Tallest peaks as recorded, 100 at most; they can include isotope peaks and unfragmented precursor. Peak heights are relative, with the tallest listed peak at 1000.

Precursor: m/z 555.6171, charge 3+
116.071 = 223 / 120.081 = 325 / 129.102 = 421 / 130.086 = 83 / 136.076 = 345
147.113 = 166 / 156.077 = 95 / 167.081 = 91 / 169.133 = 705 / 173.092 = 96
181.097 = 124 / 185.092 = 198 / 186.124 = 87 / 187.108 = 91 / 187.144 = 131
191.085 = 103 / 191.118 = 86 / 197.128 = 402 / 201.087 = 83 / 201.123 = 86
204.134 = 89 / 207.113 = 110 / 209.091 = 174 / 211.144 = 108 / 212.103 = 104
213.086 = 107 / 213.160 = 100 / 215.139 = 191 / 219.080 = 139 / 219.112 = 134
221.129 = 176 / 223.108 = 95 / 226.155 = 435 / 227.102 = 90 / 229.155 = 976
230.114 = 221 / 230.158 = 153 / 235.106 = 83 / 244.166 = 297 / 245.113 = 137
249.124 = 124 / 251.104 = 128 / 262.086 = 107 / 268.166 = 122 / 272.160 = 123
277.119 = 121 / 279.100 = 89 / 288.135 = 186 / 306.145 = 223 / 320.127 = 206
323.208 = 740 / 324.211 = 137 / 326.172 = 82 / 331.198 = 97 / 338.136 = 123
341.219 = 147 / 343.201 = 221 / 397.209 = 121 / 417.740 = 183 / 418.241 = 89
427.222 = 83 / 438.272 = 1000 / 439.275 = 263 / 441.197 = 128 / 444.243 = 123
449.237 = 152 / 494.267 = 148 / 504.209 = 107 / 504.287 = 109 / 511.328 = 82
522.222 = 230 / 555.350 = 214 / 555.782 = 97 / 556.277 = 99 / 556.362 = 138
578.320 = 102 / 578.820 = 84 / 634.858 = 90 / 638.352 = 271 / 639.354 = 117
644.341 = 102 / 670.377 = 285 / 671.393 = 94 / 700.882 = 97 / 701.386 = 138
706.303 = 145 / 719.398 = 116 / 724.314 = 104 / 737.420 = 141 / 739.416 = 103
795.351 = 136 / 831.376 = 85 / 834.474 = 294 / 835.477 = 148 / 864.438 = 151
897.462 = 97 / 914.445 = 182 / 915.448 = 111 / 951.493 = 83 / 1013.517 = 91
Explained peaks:
| m/z | ion |
|---|---|
| 116.071 | y1 |
| 244.166 | y2 |
| 341.219 | y3 |
| 438.272 | y4 |
| 638.352 | y6 |
| 737.420 | y7 |
| 834.474 | y8 |
| 417.740 | y8++ |
| 227.102 | b2 |
| 831.376 | b8 |
| 226.155 | y2-H2O |
| 323.208 | y3-H2O |
| 209.091 | b2-H2O |
| 338.136 | b3-H2O |
| 324.211 | y3-H2O 13C |
| 418.241 | y8++ 13C |
| 439.275 | y4 13C |
| 639.354 | y6 13C |
| 835.477 | y8 13C |
Potential peptides:
1) EPETTTTAPVAEPPKP [almost certain]
Mods: none
Theoretical neutral mass: 1663.8305 Da
Mass error: -0.6 ppm
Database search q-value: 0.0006
Order not shown by the fragments: E1-P2, E3-A8, A11-E12

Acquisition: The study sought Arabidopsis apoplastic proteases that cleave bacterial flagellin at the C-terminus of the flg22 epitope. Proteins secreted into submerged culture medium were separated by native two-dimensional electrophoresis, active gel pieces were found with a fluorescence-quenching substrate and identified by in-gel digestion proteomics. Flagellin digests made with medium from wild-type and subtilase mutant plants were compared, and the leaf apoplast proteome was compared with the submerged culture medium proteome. Apoplastic fluid or o-chlorophenol-extracted culture medium proteins (or gel pieces) reduced with TCEP, alkylated, Lys-C/trypsin digested, C18 desalted; flagellin digests extracted without trypsin. Nano-LC C18, Q Exactive DDA, HCD top10. Sample conditions: organism: Arabidopsis thaliana; strain: Columbia; material: leaf apoplastic fluid; genotype: wild type; extract: Lys-C/trypsin digest. The digest was prepared with trypsin. How were the spectra acquired? On Q Exactive, using HCD.